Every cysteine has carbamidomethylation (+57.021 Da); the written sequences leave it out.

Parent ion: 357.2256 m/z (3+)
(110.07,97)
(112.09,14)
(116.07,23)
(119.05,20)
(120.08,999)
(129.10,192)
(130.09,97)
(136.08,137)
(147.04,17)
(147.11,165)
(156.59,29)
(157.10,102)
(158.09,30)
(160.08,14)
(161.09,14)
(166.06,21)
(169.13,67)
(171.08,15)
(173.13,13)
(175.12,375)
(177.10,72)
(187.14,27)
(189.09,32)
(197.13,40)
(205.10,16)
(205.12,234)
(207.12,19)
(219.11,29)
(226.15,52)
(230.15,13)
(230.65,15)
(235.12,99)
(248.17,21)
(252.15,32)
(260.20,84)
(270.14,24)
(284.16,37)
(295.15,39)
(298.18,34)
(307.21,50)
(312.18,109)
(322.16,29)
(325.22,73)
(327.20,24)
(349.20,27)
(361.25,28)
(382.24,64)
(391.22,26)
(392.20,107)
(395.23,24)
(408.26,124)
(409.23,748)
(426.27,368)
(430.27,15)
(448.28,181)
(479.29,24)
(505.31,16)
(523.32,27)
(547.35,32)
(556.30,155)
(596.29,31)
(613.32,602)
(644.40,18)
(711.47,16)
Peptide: KPVTPVSTIK
Confidence: 99%
Modifications: none; Chemical formula: C49H88N12O14; Calculated monoisotopic mass: 1068.6543 Da; Mass error: +0.6 ppm; Organism: Spodoptera frugiperda; Order not shown by the fragments: K1-P2
Peak identities:
(110.07,97) <n/a>
(112.09,14) <n/a>
(116.07,23) <n/a>
(119.05,20) <n/a>
(120.08,999) <n/a>
(129.10,192) <y1-H2O>
(130.09,97) <y1-NH3>
(136.08,137) <n/a>
(147.04,17) <n/a>
(147.11,165) <y1>
(156.59,29) <n/a>
(157.10,102) <n/a>
(158.09,30) <n/a>
(160.08,14) <n/a>
(161.09,14) <n/a>
(166.06,21) <n/a>
(169.13,67) <n/a>
(171.08,15) <n/a>
(173.13,13) <n/a>
(175.12,375) <n/a>
(177.10,72) <n/a>
(187.14,27) <n/a>
(189.09,32) <n/a>
(197.13,40) <n/a>
(205.10,16) <n/a>
(205.12,234) <n/a>
(207.12,19) <n/a>
(219.11,29) <n/a>
(226.15,52) <b2>
(230.15,13) <n/a>
(230.65,15) <n/a>
(235.12,99) <n/a>
(248.17,21) <n/a>
(252.15,32) <n/a>
(260.20,84) <y2>
(270.14,24) <n/a>
(284.16,37) <PVS internal>
(295.15,39) <n/a>
(298.18,34) <PVT internal>
(307.21,50) <b3-H2O>
(312.18,109) <n/a>
(322.16,29) <n/a>
(325.22,73) <b3>
(327.20,24) <n/a>
(349.20,27) <n/a>
(361.25,28) <y3>
(382.24,64) <n/a>
(391.22,26) <n/a>
(392.20,107) <n/a>
(395.23,24) <PVTP internal>
(408.26,124) <b4-H2O>
(409.23,748) <n/a>
(426.27,368) <b4>
(430.27,15) <y4-H2O>
(448.28,181) <y4>
(479.29,24) <n/a>
(505.31,16) <b5-H2O>
(523.32,27) <b5>
(547.35,32) <y5>
(556.30,155) <n/a>
(596.29,31) <n/a>
(613.32,602) <n/a>
(644.40,18) <y6>
(711.47,16) <n/a>

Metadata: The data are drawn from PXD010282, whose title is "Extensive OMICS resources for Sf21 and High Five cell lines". Organisms in this study: Spodoptera frugiperda and Trichoplusia ni. Sample conditions: strain: Sf21; material: cells; extract: tryptic peptides, high pH reversed-phase prefractionated; method: MaxQuant Andromeda peak list, HCD FTMS. Peptides were produced with trypsin as the protease. Multiply charged fragments may be listed at their singly charged m/z, since the data were charge-deconvoluted.